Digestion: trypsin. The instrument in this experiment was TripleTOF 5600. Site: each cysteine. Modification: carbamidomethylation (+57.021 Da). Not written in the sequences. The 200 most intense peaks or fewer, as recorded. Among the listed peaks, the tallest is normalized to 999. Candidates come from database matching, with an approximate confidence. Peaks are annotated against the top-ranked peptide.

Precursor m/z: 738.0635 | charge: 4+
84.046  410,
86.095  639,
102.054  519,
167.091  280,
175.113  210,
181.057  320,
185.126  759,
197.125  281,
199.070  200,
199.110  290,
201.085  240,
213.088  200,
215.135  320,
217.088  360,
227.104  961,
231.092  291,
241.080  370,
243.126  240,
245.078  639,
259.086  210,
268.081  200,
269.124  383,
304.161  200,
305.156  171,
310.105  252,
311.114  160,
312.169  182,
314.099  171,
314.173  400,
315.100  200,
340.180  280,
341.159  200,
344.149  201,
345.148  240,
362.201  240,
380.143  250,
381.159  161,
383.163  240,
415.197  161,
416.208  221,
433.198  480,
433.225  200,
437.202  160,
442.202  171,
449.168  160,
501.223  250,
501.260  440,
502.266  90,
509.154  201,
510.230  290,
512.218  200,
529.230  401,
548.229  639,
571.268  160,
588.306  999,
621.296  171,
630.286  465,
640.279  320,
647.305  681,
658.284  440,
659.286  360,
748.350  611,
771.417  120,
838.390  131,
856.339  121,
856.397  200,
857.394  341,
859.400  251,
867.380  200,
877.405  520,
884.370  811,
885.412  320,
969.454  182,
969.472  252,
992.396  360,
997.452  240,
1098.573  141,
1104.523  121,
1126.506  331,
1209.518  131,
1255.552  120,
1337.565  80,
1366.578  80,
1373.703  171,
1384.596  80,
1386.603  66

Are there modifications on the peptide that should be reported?
The answer is no.

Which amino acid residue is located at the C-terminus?
Arginine (R).

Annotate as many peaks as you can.
y2 +ER 304.161
y3 +E 433.198
y4 +D 548.229
y5 +V 647.305
y6 +T 748.350
y7 +E 877.405
y11 1337.565
b4 529.230
b5 +E 658.284
b7 +PE 884.370
b8 +I 997.452
b9 +E 1126.506
b10 +E 1255.552
b11 +E 1384.596
y3-H2O 415.197
y5-NH3 630.286
b2-NH3 269.124
b3-NH3 383.163
b4-NH3 512.218
b5-H2O 640.279
b11-H2O 1366.578
a1 102.054
a8 969.472
internal VDE 344.149
internal EIEE 501.223
imm. E-H2O 84.046
imm. L/I 86.095
b5 isotope 659.286

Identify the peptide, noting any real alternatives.
ERNEEPEIEEEIDESEDETVDEER
Conf.: 99%